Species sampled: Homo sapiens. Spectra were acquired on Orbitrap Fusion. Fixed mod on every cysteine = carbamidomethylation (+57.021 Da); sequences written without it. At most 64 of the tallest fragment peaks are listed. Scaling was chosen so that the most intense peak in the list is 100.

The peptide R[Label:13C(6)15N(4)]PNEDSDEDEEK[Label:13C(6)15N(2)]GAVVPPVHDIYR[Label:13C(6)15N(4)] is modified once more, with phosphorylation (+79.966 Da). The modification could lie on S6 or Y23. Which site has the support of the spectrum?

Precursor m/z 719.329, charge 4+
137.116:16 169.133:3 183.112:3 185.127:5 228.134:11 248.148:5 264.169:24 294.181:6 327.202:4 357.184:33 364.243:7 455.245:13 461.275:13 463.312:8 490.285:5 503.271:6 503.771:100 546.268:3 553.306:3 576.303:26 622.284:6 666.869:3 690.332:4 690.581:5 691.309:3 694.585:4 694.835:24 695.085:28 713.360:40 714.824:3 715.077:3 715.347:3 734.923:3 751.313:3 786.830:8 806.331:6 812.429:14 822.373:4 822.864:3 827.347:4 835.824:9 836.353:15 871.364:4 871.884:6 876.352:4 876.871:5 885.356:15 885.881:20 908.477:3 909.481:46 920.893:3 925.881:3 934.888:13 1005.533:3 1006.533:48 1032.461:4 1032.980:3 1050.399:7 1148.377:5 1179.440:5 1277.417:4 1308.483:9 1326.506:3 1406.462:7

Checked against y8^2+ at 503.771, y7 at 909.481 and y8 at 1006.533: S6 fits, no fit for Y23. R[Label:13C(6)15N(4)]PNEDS[Phospho]DEDEEK[Label:13C(6)15N(2)]GAVVPPVHDIYR[Label:13C(6)15N(4)], with S6 as the site.

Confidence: 99%
Assigned peaks:
* 503.771 = y8^2+
* 1006.533 = y8
* 909.481 = y7
* 713.360 = y5
* 357.184 = y5^2+
* 695.085 = precursor-H3PO4^4+ 13C
* 576.303 = y4
* 694.835 = precursor-H3PO4^4+
* 264.169 = b2
* 885.356 = b15^2+
* 812.429 = y6
* 934.888 = b16^2+
* 461.275 = y3
* 455.245 = y7^2+
* 228.134 = int(GAV)
* 1308.483 = b11-H3PO4
* 835.824 = b14^2+
* 786.830 = b14-H3PO4^2+
* 1050.399 = b9-H3PO4
* 364.243 = int(K[Label:13C(6)15N(2)]GAV)
* 1406.462 = b11
* 294.181 = int(VPP)
* 806.331 = b7-H3PO4
* 622.284 = b5
* 1179.440 = b10-H3PO4
* 185.127 = y1
* 490.285 = y13^3+
* 1148.377 = b9
* 327.202 = int(GAVV)
* 876.352 = b15-H2O^2+
* 1277.417 = b10
* 715.077 = precursor-NH3^4+
* 666.869 = y12^2+
* 691.309 = b6-H3PO4
* 925.881 = b16-H2O^2+
* 714.824 = precursor-H2O^4+
* 734.923 = y13^2+
* 546.268 = int(PPVHD)
* 751.313 = b13-H3PO4^2+
* 553.306 = y9^2+